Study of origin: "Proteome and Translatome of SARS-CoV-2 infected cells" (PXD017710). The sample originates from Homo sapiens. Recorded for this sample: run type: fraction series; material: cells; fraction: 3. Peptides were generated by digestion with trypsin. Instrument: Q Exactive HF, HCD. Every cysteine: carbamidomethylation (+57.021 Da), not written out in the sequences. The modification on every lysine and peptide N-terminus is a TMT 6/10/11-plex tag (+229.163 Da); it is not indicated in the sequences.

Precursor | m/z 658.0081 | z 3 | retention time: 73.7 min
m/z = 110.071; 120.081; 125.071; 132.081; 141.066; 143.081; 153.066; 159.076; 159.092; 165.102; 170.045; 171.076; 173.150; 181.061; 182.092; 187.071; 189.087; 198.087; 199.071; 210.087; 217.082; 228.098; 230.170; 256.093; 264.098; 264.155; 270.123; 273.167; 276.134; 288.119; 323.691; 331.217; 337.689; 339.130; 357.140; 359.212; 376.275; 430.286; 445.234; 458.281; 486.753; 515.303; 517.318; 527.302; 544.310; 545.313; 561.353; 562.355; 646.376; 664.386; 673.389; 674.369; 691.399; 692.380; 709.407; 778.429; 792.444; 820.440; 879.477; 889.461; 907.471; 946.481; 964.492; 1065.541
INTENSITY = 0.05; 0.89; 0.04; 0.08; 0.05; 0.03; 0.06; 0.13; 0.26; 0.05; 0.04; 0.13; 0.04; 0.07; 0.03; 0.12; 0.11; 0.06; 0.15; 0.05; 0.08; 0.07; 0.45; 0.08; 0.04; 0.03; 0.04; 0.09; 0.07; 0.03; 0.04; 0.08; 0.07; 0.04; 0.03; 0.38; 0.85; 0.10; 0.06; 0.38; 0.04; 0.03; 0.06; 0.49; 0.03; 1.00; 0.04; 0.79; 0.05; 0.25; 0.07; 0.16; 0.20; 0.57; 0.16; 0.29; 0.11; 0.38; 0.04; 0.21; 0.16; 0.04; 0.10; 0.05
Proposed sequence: EVSFQSTGESEWK - near certain, 99%
Calculated monoisotopic mass: 1970.9991 Da
Precursor error: +1.7 ppm
Matched intensity: 88%
Protein: Complement component 1 Q subcomponent-binding protein, mitochondrial (C1QBP, Q07021)
Organism: Homo sapiens
Matched peaks: y1 (376.28), y2 (562.36), y3 (691.40), y4 (778.43), y6 (964.49), b1 (359.21), b2 (458.28), b3 (545.31), b4 (692.38), b5 (820.44), b6 (907.47), b8 (1065.54), y2-NH3++ (273.17), y3-H2O (673.39), y3-NH3++ (337.69), y5-H2O++ (445.23), y6-H2O (946.48), b3-H2O (527.30), b4-H2O (674.37), b6-H2O (889.46), a1 (331.22), a2 (430.29), a3 (517.32), a4 (664.39), a5 (792.44), a6 (879.48), internal-TG-H2O (141.07), internal-TG (159.08), internal-ST-H2O (171.08), internal-GE (187.07), internal-ST (189.09), internal-ES-H2O (199.07), internal-ES (217.08), internal-FQ (276.13), internal-TGE (288.12), imm. F (120.08), imm. W (159.09), tag ion (230.17)